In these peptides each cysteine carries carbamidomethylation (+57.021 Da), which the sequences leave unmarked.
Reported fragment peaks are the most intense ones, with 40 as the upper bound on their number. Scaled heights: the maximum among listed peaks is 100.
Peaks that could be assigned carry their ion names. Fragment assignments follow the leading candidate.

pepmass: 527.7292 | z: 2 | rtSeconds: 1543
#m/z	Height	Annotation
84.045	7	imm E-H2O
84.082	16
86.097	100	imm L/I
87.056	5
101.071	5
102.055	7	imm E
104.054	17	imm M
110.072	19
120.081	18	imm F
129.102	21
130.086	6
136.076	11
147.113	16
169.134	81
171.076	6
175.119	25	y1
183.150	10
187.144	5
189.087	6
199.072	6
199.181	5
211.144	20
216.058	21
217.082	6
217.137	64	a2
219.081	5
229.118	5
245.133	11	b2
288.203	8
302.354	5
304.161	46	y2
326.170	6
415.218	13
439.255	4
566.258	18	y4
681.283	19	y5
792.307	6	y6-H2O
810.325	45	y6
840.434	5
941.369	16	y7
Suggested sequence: LMEDFDER
Estimated confidence: 99%
Not ruled out: none
PTMs: none
Molecular formula: C44H67N11O17S
Theoretical neutral mass: 1053.4437 Da
Precursor error: +0.1 ppm
Bond coverage: 6 of 7
Protein: Axoneme-associated protein GASP-180 (QR46_2107, A0A132NUY5)
Location: 730-737
Measured neutral mass: 1053.444 Da
Order taken from the database: F5-D6

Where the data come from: The biological source of the sample is Giardia duodenalis assemblage B. Trophozoite pellets lysed in 8 M urea, reduced, alkylated, acetone precipitated, trypsin digested; 500 ng injected in triplicate on EASY-nLC 1000 C18 60 min gradient, Q Exactive HF, top-15 data-dependent acquisition. Sample details: strain: WBC6; material: trophozoites; genotype: wild type (untransfected); medium: modified TYI-S-33. For digestion, trypsin was used. The peptide ions were fragmented by HCD; the mass spectrometer was Q Exactive HF.